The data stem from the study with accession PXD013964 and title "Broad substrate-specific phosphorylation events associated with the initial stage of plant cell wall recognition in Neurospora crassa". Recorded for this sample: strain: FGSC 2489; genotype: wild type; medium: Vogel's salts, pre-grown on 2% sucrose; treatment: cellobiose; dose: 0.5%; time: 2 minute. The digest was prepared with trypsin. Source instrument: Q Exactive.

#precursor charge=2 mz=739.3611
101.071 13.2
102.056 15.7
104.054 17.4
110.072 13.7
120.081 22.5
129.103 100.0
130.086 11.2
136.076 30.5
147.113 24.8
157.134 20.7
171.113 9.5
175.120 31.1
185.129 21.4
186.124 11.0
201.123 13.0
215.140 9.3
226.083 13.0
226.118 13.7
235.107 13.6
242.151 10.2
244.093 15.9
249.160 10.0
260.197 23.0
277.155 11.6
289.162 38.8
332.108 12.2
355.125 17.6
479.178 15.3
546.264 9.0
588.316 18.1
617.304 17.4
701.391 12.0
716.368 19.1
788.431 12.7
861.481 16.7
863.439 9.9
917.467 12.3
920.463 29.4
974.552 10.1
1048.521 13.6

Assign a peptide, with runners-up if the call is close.
ALMNGAGFVAAADNR (99%)

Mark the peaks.
175.120 -> y1 | 289.162 -> y2 | 546.264 -> y5 | 617.304 -> y6 | 716.368 -> y7 | 863.439 -> y8 | 920.463 -> y9 | 1048.521 -> y11 | 185.129 -> b2 | 157.134 -> a2 | 242.151 -> internal-VAA | 104.054 -> M immonium | 120.081 -> F immonium

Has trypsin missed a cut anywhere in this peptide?
It has none.

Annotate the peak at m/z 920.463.
The annotation at m/z 920.463 is y9, which stands for the last 9 residues (GFVAAADNR), charge 1+.

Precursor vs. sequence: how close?
Referenced to the computed m/z of 739.3644, the error is -4.5 ppm.

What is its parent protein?
Lysophospholipase (lpl, O42790), residues 132 to 146.